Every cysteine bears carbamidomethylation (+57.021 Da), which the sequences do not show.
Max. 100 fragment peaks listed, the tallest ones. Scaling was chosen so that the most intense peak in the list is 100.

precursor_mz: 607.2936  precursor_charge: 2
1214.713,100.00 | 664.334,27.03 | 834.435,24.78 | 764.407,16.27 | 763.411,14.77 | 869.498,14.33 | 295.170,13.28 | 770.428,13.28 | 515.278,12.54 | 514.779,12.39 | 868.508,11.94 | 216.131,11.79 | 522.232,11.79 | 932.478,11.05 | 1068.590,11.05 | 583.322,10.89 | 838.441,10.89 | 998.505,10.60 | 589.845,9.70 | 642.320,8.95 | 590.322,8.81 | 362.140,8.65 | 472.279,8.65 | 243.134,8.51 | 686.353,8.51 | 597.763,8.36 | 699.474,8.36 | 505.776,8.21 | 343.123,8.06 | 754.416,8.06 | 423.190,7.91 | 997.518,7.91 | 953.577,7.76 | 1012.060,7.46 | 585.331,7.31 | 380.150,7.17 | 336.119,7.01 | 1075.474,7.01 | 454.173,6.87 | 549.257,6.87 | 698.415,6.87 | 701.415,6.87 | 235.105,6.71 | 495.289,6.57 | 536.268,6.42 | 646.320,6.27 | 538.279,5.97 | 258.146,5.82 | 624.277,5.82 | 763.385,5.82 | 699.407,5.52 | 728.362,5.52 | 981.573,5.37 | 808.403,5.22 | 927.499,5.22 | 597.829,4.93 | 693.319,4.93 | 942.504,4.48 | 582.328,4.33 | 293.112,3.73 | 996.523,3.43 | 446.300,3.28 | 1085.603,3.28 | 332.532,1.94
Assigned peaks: {"y2-H2O": 258.146, "b3-H2O": 362.140, "b3": 380.150, "y3": 423.190, "y4-CH4SO": 472.279, "y4": 536.268, "y5-H2O": 646.320, "y5": 664.334, "y6-CH4SO": 699.407, "y6": 763.411, "y7": 834.435, "y8": 997.518}
Best candidate: SEYAVQLM[Oxidation]EK
Confidence: 0.99
Chemical formula: C52H84N12O19S | Monoisotopic mass: 1212.5696 Da | Bonds covered: 6 of 9 | Measured neutral mass: 1212.573 Da

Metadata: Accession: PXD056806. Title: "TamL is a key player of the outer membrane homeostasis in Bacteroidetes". The sample originates from Flavobacterium johnsoniae. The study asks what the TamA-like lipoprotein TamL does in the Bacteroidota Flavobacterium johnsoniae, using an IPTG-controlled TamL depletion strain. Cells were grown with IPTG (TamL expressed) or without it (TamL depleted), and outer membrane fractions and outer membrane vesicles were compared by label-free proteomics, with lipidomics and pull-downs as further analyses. Sample conditions: medium: CYE medium. Protease: trypsin. Instrument of acquisition: timsTOF Pro.